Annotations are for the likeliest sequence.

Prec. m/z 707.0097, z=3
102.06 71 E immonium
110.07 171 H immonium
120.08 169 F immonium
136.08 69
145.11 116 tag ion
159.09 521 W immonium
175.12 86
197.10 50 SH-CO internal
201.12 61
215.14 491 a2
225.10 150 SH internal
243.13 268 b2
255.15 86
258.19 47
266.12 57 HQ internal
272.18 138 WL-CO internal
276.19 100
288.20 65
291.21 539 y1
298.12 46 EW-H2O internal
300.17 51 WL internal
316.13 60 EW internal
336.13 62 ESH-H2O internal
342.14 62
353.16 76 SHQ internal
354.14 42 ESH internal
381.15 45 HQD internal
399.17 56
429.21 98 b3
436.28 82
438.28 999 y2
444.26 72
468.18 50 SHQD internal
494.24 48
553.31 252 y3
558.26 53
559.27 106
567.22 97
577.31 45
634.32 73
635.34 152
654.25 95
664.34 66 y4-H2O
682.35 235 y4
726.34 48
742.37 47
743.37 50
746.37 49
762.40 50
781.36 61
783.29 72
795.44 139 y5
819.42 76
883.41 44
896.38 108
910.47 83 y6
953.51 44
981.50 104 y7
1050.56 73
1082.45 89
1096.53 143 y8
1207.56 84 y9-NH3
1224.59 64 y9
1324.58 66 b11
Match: IEWLESHQDADIEDFK[iTRAQ4plex] [high]
Formula: C92[13C]3H139N22[15N]O32
Calculated monoisotopic mass: 2118.0027 Da
Error: +2.1 ppm
Explained intensity: 71%
Backbone bonds with an ion: 11 of 15
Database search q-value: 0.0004
Protein match: Endoplasmic reticulum chaperone BiP (Hspa5, P20029)
Residues whose order the peaks leave open: I1-E2, L4-H7

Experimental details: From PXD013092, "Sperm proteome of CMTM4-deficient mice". The sample was sourced from Mus musculus. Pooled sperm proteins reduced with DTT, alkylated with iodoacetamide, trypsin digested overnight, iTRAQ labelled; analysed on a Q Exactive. Conditions of this sample: material: sperm; itraq mix: Cmtm4 knockout and wild type. Proteolytic enzyme: trypsin. The peptides were measured on Q Exactive.